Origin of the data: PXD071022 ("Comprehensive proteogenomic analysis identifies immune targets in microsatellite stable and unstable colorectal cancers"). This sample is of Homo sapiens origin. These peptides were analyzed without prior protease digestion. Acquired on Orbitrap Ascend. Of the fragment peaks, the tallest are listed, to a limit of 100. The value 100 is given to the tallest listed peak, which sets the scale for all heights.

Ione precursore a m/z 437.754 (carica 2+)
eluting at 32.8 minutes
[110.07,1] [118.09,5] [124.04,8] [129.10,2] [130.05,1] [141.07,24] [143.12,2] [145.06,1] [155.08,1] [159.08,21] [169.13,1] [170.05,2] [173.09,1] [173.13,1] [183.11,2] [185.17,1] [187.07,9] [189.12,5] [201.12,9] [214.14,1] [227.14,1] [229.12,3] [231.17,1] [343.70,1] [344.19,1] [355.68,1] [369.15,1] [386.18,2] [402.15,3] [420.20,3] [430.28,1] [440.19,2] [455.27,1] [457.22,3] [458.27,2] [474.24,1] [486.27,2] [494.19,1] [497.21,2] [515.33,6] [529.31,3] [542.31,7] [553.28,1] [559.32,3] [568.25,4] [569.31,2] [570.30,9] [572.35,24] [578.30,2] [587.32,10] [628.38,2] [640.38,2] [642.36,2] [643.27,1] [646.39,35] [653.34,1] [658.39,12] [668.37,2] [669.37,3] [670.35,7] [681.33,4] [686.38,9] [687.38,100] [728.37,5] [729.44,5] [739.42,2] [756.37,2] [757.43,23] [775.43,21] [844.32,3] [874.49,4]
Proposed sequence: VETRTVAV
Confidence: 0.99
Modifications: none
Molecular formula: C37H67N11O13
Theoretical neutral mass: 873.4920 Da
Bonds covered: 6 of 7
Source protein: KN motif and ankyrin repeat domain-containing protein 1 (KANK1, Q14678)
Position in protein: 712-719
Fragment annotation: 118.09: y1; 189.12: y2; 646.39: y6; 775.43: y7; 229.12: b2; 486.27: b4; 587.32: b5; 686.38: b6; 343.70: b6²⁺; 757.43: b7; 628.38: y6-H2O; 569.31: b5-H2O; 668.37: b6-H2O; 739.42: b7-H2O; 201.12: a2; 458.27: a4; 559.32: a5; 658.39: a6